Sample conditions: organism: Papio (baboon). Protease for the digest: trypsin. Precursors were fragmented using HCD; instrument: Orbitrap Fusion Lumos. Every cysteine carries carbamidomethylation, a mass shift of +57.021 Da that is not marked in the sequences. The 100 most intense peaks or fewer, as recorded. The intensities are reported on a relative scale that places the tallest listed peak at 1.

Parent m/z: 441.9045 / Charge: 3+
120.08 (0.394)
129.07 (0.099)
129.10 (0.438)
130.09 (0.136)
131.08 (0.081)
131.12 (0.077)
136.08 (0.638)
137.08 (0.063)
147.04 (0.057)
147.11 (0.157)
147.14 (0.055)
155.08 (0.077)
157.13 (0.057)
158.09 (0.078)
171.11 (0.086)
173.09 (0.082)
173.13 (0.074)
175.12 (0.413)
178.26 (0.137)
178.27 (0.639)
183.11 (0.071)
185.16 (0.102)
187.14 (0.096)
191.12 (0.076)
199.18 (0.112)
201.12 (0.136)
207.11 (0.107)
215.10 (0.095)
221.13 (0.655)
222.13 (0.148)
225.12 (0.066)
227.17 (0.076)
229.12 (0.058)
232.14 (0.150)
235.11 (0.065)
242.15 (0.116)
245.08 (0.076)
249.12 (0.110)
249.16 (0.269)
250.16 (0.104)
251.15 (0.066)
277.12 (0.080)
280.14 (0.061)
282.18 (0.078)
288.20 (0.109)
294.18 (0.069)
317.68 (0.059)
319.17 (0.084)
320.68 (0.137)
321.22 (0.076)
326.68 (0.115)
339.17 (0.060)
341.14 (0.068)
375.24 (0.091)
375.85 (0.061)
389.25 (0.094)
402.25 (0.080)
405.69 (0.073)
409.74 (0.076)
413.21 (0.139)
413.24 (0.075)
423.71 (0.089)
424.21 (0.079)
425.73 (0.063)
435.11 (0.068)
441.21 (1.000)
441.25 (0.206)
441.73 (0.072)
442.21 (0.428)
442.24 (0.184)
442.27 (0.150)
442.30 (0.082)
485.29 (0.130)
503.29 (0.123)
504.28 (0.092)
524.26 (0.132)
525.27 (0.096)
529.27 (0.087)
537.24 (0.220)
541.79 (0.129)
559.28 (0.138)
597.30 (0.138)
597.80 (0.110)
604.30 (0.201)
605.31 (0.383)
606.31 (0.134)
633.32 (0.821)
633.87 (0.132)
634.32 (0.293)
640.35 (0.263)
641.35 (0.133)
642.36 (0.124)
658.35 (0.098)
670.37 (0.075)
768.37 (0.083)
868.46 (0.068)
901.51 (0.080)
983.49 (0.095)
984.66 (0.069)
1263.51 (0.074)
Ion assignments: 175.12 y1, 375.24 y3, 503.29 y4, 640.35 y5, 320.68 y5(2+), 868.46 y7, 983.49 y8, 541.79 y9(2+), 242.15 b2, 158.09 y1-NH3, 425.73 y7-H2O(2+), 597.30 y10-NH3(2+), 225.12 b2-NH3, 597.80 y10-NH3(2+) M+1, 641.35 y5 M+1
Call: LQVDEVHQLSR, probability 98%
Mods: none
Chemical formula: C56H94N18O19
Monoisotopic mass: 1322.6943 Da
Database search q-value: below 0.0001
Protein match: Diablo IAP-binding mitochondrial protein (DIABLO, A0A096N562)
Protein positions: 192-202
Order not shown by the fragments: L1-Q2, E5-V6, L9-S10